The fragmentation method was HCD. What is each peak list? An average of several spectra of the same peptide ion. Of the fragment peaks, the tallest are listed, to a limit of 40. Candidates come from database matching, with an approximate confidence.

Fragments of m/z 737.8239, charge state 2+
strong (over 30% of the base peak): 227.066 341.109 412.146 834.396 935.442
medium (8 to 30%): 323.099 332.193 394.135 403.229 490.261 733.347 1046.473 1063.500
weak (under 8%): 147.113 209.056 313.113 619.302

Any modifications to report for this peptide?
Yes, cyclisation to pyroglutamate on E1 and deamidation on N2.

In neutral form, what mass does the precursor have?
Taking the proton mass 1.00728 off the m/z and then multiplying by 2 gives 1473.633 Da.

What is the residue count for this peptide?
14 amino acid residues.

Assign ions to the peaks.
341.109 → b3
935.442 → y9
412.146 → b4
227.066 → b2
834.396 → y8
323.099 → b3-H2O
733.347 → y7
490.261 → y5
332.193 → y3
394.135 → b4-H2O
1063.500 → y10
403.229 → y4
1046.473 → y10-NH3
147.113 → y1
619.302 → y6
209.056 → b2-H2O
313.113 → a3

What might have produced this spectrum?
{"E[-18.0106]N[+0.9840]NAQTTNESAGQK": "good"}